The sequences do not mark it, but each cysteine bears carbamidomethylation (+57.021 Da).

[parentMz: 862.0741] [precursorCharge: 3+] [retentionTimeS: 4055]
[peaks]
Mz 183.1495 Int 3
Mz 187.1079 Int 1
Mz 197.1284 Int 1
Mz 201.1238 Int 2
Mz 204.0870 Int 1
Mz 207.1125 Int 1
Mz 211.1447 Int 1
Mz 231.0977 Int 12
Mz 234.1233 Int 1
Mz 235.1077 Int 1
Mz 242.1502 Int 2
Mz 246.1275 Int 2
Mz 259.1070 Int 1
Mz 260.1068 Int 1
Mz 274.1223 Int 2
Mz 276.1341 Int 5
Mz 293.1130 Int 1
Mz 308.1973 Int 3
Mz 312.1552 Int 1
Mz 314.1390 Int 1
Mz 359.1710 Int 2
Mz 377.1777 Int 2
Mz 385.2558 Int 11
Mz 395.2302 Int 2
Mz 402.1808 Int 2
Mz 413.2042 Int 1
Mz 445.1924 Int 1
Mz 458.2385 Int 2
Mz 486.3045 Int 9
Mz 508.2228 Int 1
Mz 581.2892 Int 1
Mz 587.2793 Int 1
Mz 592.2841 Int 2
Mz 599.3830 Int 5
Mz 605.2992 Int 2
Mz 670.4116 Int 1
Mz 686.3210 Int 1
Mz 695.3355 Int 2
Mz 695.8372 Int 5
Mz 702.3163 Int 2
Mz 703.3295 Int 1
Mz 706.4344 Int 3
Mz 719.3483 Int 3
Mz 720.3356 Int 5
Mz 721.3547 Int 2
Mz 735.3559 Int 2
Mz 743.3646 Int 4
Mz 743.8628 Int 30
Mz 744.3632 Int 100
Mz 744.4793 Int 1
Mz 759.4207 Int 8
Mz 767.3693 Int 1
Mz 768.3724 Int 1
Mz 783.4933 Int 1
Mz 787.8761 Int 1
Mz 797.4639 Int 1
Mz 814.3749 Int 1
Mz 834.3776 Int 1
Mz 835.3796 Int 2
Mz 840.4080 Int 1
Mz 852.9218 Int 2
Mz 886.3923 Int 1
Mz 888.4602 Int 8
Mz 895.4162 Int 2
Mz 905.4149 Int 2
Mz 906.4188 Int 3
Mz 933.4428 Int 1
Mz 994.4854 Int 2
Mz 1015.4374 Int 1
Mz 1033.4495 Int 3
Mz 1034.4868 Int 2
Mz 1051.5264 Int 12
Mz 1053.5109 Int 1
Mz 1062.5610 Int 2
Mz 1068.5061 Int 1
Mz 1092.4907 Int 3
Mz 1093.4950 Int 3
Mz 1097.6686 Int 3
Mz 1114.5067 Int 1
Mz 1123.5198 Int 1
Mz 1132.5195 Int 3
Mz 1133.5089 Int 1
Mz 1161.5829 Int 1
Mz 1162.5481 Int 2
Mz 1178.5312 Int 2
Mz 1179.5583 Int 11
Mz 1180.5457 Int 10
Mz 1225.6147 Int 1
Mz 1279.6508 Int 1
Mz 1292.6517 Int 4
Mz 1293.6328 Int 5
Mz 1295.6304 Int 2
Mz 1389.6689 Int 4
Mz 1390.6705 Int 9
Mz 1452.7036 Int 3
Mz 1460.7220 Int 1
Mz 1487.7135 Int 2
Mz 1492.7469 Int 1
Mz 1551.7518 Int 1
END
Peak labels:
b2-NH3 259.1070
b2 276.1341
b3-H2O 359.1710
b3 377.1777
y3 385.2558
int(CLQ) 402.1808
int(PSEV) 413.2042
int(TVED) 445.1924
b4-H2O 458.2385
y4 486.3045
y9-H2O++ 581.2892
b5-H2O 587.2793
y5 599.3830
b5 605.2992
int(PSEVCL) 686.3210
b6-H2O 702.3163
y6 759.4207
b8-H2O 886.3923
y7 888.4602
b9-H2O 1015.4374
b9 1033.4495
y8-NH3 1034.4868
y8 1051.5264
b10-H2O 1114.5067
b10 1132.5195
y9-H2O 1161.5829
y9-NH3 1162.5481
y10 1292.6517
y11 1452.7036
y12 1551.7518
Call: FQTVEDPSEVCLQYECITPLR
Assignment confidence: confident, 99%
PTMs: only the fixed ones
Elemental formula: C112H174N28O38S2
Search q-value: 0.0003
Organism: Psylliodes chrysocephalus
Measured neutral mass: 2583.200 Da
Stretches of unproven order: F1-Q2, V4-E5, D6-E9, L12-Q13, P19-R21

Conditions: The analysed material came from Psylliodes chrysocephalus. Sample conditions: material: whole body, adult females (pool of 4). The protease used was trypsin. The measurements used Q Exactive as the mass spectrometer and HCD for fragmentation.